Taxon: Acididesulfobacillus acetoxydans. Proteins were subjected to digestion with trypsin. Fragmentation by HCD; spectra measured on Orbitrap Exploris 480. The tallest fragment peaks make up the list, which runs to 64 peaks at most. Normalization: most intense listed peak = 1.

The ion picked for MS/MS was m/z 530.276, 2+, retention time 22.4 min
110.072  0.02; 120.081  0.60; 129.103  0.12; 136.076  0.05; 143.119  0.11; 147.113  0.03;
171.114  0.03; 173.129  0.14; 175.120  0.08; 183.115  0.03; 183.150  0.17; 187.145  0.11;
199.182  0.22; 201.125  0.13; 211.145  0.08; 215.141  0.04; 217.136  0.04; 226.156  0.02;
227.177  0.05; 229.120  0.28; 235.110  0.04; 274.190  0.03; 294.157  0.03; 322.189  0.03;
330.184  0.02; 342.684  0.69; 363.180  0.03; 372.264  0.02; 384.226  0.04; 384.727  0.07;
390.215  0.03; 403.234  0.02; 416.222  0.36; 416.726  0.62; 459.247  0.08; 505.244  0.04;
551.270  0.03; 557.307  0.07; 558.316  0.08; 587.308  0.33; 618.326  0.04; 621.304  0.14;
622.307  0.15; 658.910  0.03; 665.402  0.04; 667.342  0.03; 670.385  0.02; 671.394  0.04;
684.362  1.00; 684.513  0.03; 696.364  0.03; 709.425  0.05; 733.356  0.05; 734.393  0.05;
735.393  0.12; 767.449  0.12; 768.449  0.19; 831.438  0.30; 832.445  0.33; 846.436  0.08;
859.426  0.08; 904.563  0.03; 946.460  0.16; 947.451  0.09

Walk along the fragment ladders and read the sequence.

Precursor m/z = 530.276, charge = 2+, neutral mass = 1058.537 Da.

y series, C-terminal end first, starting from the mass of water plus a proton (19.018):
y1 175.120: +156.102 = R
y2 322.189: +147.069 = F
y3 459.247: +137.058 = H
y(n) 587.308: +128.061 = a gap (could be Q, or A + G, in either order)
y(n) 684.362: +97.054 = P
y(n) 831.438: +147.076 = F
y(n) 946.460: +115.022 = D
How far from the last y ion to MH+? 113.08 = L/I

Partial sequence: LDFP<128.061>HFR. Any L could be I.

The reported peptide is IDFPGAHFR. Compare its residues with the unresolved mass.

GA accounts for the 128.061 gap (calc. 128.059).
Whole peptide: calculated 1058.530 Da, measured 1058.537.

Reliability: very high, 99%
Matched peaks: 175.120 [y1] | 322.189 [y2] | 459.247 [y3] | 587.308 [y5] | 294.157 [y5++] | 684.362 [y6] | 342.684 [y6++] | 831.438 [y7] | 416.222 [y7++] | 946.460 [y8] | 229.120 [b2] | 667.342 [y6-NH3] | 201.125 [a2] | 363.180 [int. PGAH] | 110.072 [Imm-H] | 120.081 [Imm-F]